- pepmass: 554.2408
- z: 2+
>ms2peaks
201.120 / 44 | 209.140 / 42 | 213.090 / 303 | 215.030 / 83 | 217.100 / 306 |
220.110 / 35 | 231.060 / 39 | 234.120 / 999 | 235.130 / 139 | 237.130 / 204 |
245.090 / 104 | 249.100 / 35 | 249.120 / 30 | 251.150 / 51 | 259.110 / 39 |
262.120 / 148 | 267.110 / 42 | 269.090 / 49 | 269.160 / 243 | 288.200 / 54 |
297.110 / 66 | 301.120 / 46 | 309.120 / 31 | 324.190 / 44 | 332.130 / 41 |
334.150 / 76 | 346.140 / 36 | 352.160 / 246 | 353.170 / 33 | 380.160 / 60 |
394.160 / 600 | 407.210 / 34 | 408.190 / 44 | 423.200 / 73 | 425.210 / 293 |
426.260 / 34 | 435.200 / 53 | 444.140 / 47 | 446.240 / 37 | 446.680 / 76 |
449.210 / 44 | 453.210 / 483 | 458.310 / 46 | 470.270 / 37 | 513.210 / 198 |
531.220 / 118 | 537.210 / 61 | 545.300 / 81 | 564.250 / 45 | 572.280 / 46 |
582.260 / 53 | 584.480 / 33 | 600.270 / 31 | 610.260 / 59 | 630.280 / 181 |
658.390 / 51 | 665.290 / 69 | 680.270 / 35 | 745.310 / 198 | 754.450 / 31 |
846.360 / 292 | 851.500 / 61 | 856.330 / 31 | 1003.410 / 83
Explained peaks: y2 = 297.110, y3 = 394.160, y4 = 531.220, y5 = 630.280, y6 = 745.310, y7 = 846.360, b2 = 262.120, y4-H2O = 513.210, b2-NH3 = 245.090, b3-NH3 = 346.140, a2 = 234.120, internal DVH = 352.160, internal DVHP = 449.210, internal TDVH = 453.210
Peptide call: NFTDVHPDY [99%]
Modifications: none
Precursor error: +0.1 ppm
Explained intensity: 51%
Backbone bonds with an ion: 6 of 8
Protein match: Catalase (Cat, P04762)
Residues: 481-489
Observed mass: 1106.467 Da
Residues whose order the peaks leave open: N1-F2, D8-Y9

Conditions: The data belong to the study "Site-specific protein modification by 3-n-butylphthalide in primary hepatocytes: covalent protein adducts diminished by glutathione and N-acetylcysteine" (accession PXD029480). The analysed material came from Rattus norvegicus. Digestion enzyme: trypsin. Spectrometer: Q Exactive HF-X.